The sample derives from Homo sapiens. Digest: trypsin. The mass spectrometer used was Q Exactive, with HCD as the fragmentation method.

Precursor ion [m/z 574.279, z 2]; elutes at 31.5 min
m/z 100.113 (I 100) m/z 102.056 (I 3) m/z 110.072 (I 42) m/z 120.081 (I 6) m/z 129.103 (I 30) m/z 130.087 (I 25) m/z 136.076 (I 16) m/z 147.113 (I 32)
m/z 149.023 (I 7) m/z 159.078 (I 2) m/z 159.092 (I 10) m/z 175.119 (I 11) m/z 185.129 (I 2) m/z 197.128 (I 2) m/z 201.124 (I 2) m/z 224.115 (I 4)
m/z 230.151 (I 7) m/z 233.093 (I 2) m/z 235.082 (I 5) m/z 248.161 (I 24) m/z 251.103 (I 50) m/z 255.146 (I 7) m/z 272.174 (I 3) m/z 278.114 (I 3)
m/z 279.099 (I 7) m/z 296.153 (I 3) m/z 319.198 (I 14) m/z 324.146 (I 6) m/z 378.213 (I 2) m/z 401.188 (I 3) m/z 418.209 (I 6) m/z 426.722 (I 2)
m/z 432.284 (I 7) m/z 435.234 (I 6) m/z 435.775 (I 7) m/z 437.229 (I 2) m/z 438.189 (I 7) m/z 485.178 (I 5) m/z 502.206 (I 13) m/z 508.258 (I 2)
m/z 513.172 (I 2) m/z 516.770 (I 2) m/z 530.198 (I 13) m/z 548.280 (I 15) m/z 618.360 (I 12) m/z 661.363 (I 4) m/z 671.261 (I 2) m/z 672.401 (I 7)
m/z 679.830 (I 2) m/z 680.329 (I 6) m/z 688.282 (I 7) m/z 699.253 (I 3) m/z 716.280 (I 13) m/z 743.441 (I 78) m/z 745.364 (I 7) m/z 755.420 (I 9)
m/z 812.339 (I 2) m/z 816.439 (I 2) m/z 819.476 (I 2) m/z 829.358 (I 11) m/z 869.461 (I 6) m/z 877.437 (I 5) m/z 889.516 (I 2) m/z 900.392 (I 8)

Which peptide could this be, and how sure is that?
DYNHWLATK
Est. probability: 99%

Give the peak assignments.
110.072 Imm-H, 129.103 y_1-H2O+, 130.087 y_1-NH3+, 136.076 Imm-Y, 147.113 y_1+, 159.092 Imm-W, 185.129 int LA, 230.151 y_2-H2O+, 248.161 y_2+, 251.103 a_2+, 278.114 int YN, 279.099 b_2+, 296.153 int HW-CO, 319.198 y_3+, 324.146 int HW, 378.213 y_6++, 426.722 y_7-NH3++, 432.284 y_4+, 435.234 y_7++, 437.229 int HWL, 438.189 int NHW, 502.206 a_4+, 508.258 y_8-NH3++, 513.172 b_4-NH3+, 516.770 y_8++, 530.198 b_4+, 618.360 y_5+, 688.282 a_5+, 699.253 b_5-NH3+, 716.280 b_5+, 755.420 y_6+, 812.339 b_6-NH3+, 829.358 b_6+, 869.461 y_7+, 900.392 b_7+

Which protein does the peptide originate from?
Carbamoyl-phosphate synthase [ammonia], mitochondrial (CPS1, P31327), residues 139 to 147.

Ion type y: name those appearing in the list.
y1, y2, y3, y4, y5, y6, y7 and y8.

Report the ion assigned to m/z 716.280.
m/z 716.280, ion b_5+, the first 5 residues (DYNHW), charge 1+.

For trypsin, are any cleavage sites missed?
Zero missed sites.